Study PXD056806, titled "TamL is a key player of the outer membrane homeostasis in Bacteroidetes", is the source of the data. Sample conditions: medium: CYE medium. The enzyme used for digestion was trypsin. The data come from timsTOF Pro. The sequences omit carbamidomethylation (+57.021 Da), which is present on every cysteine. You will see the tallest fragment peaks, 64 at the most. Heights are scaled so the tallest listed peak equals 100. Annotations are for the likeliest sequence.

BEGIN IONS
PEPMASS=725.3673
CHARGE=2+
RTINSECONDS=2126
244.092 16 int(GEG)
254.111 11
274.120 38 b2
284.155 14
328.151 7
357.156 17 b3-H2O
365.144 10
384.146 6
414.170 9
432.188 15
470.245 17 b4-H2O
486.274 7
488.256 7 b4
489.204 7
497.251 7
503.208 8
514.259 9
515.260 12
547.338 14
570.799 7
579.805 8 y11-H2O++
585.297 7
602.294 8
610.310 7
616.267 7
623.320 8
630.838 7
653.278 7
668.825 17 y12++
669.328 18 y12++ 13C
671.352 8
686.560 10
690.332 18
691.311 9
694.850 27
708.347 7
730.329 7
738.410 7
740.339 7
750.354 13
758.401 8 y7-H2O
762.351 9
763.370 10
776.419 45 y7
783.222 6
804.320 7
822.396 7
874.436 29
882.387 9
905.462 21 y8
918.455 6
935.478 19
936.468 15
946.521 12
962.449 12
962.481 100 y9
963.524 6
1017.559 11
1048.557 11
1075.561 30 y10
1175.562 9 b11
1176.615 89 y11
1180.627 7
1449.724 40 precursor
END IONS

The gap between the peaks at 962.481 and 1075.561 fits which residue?
Gap of 113.080 observed, consistent with residue mass 113.084 for leucine or isoleucine (L/I).

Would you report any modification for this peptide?
No, nothing to report.

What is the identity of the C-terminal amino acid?
K = lysine.

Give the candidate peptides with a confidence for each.
LCTIGEGTTEIQK
Match confidence: 99%
Close rivals: -

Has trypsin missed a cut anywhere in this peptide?
None were missed.